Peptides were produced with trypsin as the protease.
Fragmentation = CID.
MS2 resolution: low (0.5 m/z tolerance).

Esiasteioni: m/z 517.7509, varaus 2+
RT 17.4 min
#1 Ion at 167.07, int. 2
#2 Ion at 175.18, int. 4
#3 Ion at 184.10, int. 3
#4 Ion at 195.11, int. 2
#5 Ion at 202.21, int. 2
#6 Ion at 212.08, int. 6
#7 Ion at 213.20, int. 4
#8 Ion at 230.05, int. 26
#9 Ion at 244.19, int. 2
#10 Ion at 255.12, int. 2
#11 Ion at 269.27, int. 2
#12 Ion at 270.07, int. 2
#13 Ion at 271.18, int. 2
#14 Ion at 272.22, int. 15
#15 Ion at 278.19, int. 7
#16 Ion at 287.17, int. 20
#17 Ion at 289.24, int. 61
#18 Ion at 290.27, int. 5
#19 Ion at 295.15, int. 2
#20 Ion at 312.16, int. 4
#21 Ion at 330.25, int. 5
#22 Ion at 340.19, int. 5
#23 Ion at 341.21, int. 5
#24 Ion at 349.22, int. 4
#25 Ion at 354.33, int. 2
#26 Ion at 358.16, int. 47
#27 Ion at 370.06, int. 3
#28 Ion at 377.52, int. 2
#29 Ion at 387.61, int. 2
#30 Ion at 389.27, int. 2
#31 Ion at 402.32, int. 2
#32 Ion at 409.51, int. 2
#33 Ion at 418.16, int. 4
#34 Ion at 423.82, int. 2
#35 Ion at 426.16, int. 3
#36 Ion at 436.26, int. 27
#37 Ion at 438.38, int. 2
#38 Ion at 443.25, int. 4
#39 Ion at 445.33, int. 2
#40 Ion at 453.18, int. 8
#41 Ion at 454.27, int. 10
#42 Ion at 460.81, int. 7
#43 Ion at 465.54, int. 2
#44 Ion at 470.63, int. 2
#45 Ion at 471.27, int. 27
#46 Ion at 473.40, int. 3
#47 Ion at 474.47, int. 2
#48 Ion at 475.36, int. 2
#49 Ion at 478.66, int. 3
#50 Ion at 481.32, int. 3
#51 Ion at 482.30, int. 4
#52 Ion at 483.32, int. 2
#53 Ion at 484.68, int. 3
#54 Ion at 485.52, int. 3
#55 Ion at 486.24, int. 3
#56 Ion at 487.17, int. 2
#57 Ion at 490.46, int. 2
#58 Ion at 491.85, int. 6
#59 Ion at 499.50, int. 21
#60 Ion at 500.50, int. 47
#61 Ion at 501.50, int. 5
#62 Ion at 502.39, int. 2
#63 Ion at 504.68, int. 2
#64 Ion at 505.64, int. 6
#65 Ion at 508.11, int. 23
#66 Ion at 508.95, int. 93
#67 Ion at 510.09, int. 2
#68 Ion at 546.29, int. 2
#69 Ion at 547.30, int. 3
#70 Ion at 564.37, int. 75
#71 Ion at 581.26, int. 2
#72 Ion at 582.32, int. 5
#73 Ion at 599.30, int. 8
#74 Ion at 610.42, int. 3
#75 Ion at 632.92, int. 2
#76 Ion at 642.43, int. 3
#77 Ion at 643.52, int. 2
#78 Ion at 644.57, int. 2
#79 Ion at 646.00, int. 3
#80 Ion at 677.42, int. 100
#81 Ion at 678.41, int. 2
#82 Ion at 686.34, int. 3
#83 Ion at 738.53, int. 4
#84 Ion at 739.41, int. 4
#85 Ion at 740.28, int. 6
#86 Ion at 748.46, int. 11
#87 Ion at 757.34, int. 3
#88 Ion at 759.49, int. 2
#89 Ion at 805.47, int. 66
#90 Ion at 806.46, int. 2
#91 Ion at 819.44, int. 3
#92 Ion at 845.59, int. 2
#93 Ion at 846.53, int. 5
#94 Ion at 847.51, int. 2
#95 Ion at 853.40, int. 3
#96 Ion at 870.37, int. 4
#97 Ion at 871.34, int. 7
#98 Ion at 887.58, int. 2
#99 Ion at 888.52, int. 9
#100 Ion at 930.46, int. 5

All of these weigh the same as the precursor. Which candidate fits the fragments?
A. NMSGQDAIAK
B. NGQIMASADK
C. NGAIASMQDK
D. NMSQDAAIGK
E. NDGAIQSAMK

E, peptide NDGAIQSAMK. Matched ions (b and y): 4 for A, 2 for B, 3 for C, 4 for D and 16 for E.

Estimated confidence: 99%
Peak annotations: y(2) +MK (278.19); y(3) +A (349.22); y(4) +S (436.26); y(5) +Q (564.37); y(6) +I (677.42); y(7) +A (748.46); y(8) +G (805.47); b(2) +ND (230.05); b(3) +G (287.17); b(4) +A (358.16); b(5) +I (471.27); b(6) +Q (599.30); b(7) +S (686.34); b(8) +A (757.34); b(9) +M (888.52); y(5)-NH3 (547.30); b(2)-H2O (212.08); b(4)-H2O (340.19); b(4)-NH3 (341.21); b(5)-H2O (453.18); b(5)-NH3 (454.27); b(6)-H2O (581.26); b(6)-NH3 (582.32); b(9)-H2O (870.37); a(2) (202.21); prec-H2O 2+ (508.95); y(6) isotope (678.41); y(8) isotope (806.46)